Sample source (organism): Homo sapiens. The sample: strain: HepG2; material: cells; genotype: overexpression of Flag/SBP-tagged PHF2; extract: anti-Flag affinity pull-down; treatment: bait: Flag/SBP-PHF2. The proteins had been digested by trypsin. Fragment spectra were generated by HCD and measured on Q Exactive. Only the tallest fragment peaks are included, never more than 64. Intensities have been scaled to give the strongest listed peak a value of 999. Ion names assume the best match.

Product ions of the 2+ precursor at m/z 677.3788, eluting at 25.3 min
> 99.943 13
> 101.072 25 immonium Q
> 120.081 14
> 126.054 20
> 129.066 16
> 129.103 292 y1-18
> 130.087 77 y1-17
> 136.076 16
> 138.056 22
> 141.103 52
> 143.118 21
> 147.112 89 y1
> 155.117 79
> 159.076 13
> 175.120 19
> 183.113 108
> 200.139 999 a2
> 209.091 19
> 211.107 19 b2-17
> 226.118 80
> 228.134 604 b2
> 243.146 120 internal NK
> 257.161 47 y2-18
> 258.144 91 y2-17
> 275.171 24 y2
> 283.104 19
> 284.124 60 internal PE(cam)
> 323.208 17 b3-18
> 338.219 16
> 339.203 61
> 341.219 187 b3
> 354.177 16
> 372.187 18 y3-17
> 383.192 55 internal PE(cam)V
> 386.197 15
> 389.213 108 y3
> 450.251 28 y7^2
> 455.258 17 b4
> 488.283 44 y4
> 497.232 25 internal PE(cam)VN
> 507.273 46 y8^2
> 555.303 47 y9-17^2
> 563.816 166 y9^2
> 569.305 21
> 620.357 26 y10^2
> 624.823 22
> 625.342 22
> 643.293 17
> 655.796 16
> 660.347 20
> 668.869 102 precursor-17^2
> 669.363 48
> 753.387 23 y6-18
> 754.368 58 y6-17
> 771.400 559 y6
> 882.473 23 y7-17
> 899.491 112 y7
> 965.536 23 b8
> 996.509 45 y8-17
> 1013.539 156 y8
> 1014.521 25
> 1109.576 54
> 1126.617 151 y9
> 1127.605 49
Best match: NILNKPE(cam)VNQK
Confidence in the match: 0.75
Alternatives: anything else - 0.25
Precursor neutral mass: 1352.743 Da